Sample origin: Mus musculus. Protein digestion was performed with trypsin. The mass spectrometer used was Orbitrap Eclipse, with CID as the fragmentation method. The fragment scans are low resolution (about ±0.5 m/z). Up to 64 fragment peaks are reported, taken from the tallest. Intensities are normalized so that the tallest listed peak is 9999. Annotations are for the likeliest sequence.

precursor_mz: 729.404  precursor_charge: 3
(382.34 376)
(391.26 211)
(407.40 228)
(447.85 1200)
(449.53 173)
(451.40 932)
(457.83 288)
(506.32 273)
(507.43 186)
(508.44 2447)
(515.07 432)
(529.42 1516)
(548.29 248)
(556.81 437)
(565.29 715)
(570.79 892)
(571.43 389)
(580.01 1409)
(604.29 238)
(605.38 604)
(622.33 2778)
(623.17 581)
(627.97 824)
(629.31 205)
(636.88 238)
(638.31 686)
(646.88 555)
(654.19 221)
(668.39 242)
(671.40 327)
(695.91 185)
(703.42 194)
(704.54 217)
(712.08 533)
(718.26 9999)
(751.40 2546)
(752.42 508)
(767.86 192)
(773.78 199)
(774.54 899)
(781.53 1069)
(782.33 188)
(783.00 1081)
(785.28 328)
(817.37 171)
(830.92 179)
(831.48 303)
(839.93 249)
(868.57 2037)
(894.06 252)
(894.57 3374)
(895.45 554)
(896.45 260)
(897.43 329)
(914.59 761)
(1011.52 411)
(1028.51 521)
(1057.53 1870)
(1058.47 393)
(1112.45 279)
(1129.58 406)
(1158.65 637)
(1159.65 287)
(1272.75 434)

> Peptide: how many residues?
13 residues long.

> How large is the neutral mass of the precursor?
2185.190 Da, i.e. (m/z − 1.00728) × 3.

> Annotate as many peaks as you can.
m/z 451.40: y1 +K[TMTpro]
m/z 508.44: y2 +G
m/z 622.33: y3 +N
m/z 751.40: y4 +E
m/z 914.59: y5 +Y
m/z 1028.51: y6 +N
m/z 515.07: y6²⁺
m/z 1129.58: y7 +T
m/z 565.29: y7²⁺
m/z 646.88: y8²⁺ +Y
m/z 668.39: b3 +[TMTpro]-YVT
m/z 781.53: b4 +L
m/z 894.57: b5 +I
m/z 447.85: b5²⁺
m/z 1057.53: b6 +Y
m/z 529.42: b6²⁺
m/z 1158.65: b7 +T
m/z 580.01: b7²⁺
m/z 1272.75: b8 +N
m/z 636.88: b8²⁺
m/z 718.26: b9²⁺ +Y
m/z 783.00: b10²⁺ +E
m/z 839.93: b11²⁺ +N
m/z 868.57: b12²⁺ +G
m/z 605.38: y3-NH3
m/z 897.43: y5-NH3
m/z 570.79: b7-H2O²⁺
m/z 627.97: b8-H2O²⁺
m/z 623.17: y3 iso1
m/z 752.42: y4 iso1
m/z 895.45: b5 iso1
m/z 1058.47: b6 iso1
m/z 1159.65: b7 iso1

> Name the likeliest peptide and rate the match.
[TMTpro]-YVTLIYTNYENGK[TMTpro] 99%

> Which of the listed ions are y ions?
y1, y2, y3, y4, y5, y6, y7 and y8.

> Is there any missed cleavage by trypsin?
It has none.

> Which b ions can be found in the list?
b3, b4, b5, b6, b7, b8, b9, b10, b11 and b12.